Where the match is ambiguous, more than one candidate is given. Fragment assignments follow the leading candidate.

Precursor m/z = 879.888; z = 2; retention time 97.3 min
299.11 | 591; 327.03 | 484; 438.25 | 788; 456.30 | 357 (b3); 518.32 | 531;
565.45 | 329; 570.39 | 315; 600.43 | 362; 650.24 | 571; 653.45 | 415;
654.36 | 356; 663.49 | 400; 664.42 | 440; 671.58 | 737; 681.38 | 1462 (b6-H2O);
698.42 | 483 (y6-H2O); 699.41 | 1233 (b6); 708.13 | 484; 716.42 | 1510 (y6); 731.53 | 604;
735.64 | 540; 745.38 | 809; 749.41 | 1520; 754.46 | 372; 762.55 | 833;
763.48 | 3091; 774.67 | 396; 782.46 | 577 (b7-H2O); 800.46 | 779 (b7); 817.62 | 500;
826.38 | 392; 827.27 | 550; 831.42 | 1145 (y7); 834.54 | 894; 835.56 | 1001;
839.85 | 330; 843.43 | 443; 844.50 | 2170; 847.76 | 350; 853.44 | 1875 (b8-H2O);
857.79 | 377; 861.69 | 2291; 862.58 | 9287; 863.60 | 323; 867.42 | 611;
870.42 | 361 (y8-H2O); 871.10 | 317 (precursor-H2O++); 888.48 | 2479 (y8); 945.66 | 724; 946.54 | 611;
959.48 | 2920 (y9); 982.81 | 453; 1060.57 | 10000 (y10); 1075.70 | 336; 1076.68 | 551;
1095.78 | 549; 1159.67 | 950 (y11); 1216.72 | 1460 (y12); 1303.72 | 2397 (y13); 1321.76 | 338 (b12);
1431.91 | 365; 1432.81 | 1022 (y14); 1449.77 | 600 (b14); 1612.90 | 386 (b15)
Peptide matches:
1) YYESGVTAGDFMGAYK (confidence 99%)
Modifications: none | Formula: C80H111N17O26S | Theoretical neutral mass: 1757.7607 Da | Protein: UPF0223 protein NWMN_0963 (NWMN_0963, A6QFV3) | Position in protein: 29-44 | Measured neutral mass: 1757.761 Da | Residues the ladder does not order: F11-M12, G13-A14

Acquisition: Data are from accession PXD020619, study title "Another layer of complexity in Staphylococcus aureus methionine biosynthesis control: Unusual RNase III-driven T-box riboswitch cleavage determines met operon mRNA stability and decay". The sample was prepared from Staphylococcus aureus subsp. aureus str. Newman. The study examines how a T-box riboswitch and RNase III/RNase J-mediated RNA decay control the methionine biosynthesis operon metICFE-mdh in Staphylococcus aureus. For proteomics, bacteria grown in chemically defined medium without methionine were given methionine and sampled over time, both for label-free protein quantification and for protein half-life determination by a SILAC-style heavy/light arginine and lysine medium switch. Digested with trypsin. Ion dissociation was performed by CID. Low-resolution MS/MS; allow 0.5 m/z on fragment masses.